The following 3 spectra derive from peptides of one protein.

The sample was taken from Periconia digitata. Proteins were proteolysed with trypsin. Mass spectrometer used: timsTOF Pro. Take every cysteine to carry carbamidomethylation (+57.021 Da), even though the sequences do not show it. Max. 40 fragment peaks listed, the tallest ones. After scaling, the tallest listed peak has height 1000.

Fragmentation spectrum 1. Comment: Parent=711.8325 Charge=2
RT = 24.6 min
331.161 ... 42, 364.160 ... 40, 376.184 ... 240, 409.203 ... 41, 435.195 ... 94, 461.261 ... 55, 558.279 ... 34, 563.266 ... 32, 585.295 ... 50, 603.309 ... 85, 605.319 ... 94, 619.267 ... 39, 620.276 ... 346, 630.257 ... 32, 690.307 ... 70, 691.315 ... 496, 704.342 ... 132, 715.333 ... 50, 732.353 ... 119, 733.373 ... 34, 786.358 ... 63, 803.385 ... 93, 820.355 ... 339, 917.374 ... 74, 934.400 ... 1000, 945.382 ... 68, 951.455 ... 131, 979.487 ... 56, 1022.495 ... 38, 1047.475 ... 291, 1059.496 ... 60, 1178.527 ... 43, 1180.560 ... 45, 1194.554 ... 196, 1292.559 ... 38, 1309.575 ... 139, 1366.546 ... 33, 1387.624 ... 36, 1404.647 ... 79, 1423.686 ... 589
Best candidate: IDFINEAGQAGCK (99%)
Labelled peaks: y3 = 364.160; b3 = 376.184; y4 = 435.195; y5 = 563.266; b5-H2O = 585.295; b5 = 603.309; y6 = 620.276; y7 = 691.315; b6-NH3 = 715.333; b6 = 732.353; b7-NH3 = 786.358; b7 = 803.385; y8 = 820.355; y9-NH3 = 917.374; y9 = 934.400; y10 = 1047.475; b10 = 1059.496; y11 = 1194.554; y12-NH3 = 1292.559; y12 = 1309.575

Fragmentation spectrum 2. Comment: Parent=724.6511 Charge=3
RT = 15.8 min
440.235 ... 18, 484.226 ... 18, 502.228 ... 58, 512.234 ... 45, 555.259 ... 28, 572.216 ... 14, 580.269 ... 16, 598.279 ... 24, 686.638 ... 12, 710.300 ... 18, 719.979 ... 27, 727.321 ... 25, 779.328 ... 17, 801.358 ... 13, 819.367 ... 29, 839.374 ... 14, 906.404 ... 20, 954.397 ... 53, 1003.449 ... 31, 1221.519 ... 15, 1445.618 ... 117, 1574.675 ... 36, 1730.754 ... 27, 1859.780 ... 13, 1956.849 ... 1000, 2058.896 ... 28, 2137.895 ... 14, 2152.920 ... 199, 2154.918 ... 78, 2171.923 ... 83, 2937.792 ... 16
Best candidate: NTPEGVEPETDPSTYN(deam)GHAR (98%)
Labelled peaks: y4 = 440.235; y9^2 = 502.228; PEGVE internal = 512.234; y5 = 555.259; b6-H2O = 580.269; b6 = 598.279; y19^3 = 686.638; b7-NH3 = 710.300; b7 = 727.321; y14-NH3^2 = 779.328; y7-H2O = 801.358; y7 = 819.367; y8 = 906.404; y9 = 1003.449; y13 = 1445.618; y14 = 1574.675; y16 = 1730.754; y17 = 1859.780; y18 = 1956.849; p = 2171.923

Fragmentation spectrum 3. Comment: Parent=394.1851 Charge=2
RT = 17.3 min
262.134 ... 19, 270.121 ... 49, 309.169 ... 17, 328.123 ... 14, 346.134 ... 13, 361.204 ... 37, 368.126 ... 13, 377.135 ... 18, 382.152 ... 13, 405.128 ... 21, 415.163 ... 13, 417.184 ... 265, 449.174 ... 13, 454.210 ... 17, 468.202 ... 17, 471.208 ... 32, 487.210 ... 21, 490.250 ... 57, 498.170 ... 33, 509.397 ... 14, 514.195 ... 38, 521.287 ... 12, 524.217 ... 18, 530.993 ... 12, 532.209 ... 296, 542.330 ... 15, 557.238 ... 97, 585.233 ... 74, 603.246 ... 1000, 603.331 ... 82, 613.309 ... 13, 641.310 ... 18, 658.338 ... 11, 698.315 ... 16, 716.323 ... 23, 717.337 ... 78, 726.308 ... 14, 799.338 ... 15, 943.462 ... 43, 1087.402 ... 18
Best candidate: ALADFGGH (99%)
Labelled peaks: y4 = 417.184; y5-H2O = 514.195; y5 = 532.209; y6-H2O = 585.233; y6 = 603.246; y7-H2O = 698.315; y7 = 716.323

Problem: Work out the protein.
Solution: Cyanide hydratase (PDIGIT_LOCUS6106, A0A9W4UBP4).

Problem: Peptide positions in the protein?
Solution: IDFINEAGQAGCK (28-40), NTPEGVEPETDPSTYNGHAR (240-259), ALADFGGH (293-300).

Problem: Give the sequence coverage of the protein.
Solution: 41 of its 369 residues (11%).